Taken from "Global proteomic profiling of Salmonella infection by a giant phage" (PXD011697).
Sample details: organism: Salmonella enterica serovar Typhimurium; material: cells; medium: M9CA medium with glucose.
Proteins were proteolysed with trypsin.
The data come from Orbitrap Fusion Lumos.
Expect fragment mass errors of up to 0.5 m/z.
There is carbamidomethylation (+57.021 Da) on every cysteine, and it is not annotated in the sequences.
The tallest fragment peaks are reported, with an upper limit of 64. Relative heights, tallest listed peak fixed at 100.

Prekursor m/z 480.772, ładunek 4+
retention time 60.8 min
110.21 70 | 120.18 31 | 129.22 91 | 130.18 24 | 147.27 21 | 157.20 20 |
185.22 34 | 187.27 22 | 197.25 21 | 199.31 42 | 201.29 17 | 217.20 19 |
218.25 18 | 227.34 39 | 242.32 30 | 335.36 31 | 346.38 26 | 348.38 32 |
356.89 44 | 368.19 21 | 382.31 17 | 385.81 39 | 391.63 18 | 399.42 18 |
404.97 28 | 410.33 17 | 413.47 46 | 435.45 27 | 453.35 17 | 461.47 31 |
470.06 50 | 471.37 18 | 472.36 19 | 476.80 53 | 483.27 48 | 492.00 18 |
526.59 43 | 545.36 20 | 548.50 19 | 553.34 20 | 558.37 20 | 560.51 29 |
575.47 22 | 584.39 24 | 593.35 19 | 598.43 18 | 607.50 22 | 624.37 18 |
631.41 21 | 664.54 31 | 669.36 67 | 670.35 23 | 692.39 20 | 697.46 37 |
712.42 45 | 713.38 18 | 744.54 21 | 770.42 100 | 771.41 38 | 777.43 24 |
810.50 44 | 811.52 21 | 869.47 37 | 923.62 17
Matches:
- KLGFEHLLLVTGEHQAK - confident
Molecular formula: C88H142N24O24
Calculated monoisotopic mass: 1919.0629 Da
Share of listed intensity explained: 53%
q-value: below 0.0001
Neutral mass: 1919.059 Da
Labelled peaks: {"147.27": "y1", "346.38": "y3", "483.27": "y4", "669.36": "y6", "335.36": "y6++", "770.42": "y7", "385.81": "y7++", "869.47": "y8", "435.45": "y8++", "492.00": "y9++", "548.50": "y10++", "560.51": "y15+++", "575.47": "b5", "712.42": "b6", "356.89": "b6++", "413.47": "b7++", "470.06": "b8++", "526.59": "b9++", "129.22": "y1-H2O", "558.37": "b5-NH3", "242.32": "b2 or y4++", "110.21": "Imm-H", "120.18": "Imm-F", "670.35": "y6 M+1", "713.38": "b6 M+1", "771.41": "y7 M+1"}